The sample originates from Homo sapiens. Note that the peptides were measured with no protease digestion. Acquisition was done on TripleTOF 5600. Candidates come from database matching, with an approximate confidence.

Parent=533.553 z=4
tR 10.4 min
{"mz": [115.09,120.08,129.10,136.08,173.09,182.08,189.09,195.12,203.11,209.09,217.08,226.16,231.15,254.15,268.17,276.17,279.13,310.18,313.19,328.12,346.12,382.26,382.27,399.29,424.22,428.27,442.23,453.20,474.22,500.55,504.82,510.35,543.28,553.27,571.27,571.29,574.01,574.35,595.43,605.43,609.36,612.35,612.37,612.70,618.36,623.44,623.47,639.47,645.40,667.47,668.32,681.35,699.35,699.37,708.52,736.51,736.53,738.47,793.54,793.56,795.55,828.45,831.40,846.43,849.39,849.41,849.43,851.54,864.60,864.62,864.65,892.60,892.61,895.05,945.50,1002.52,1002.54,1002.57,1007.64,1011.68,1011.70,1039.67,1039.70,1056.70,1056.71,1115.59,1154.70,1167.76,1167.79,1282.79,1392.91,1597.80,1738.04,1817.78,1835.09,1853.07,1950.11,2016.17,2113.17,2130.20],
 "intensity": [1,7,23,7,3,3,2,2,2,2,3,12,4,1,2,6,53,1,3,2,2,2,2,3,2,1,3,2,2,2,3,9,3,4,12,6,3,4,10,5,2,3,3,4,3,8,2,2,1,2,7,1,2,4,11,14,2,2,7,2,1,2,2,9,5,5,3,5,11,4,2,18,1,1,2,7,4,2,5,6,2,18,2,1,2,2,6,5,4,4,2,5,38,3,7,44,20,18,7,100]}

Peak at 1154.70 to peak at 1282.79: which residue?
gap=128.09; residue=lysine (K); residue mass=128.09

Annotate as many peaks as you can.
- y1, 182.08
- y2, 279.13
- y7, 849.41
- y17, 2016.17
- b5++, 313.19
- b6, 738.47
- b7, 851.54
- b9, 1007.64
- b10, 1154.70
- b11, 1282.79
- b11+++, 428.27
- b16, 1853.07
- b16+++, 618.36
- b17, 1950.11
- y7-H2O, 831.40
- b16-H2O, 1835.09
- internal SEE-H2O, 328.12
- internal SEE, 346.12
- internal PKR, 382.26
- internal PKSE, 442.23
- internal KSEE, 474.22
- internal PKRK, 510.35
- internal PKSEE, 571.27
- internal PKRKI, 623.44
- internal PKSEEP, 668.32
- internal PKRKII, 736.53
- F immonium, 120.08
- Y immonium, 136.08

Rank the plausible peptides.
- DPKRKIIGVFKPKSEEPY | 99%

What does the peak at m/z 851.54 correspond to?
m/z 851.54 is b7: the first 7 residues (DPKRKII), charge 1+.

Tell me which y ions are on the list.
y1, y2, y7 and y17.

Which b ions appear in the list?
b5, b6, b7, b9, b10, b11, b16 and b17.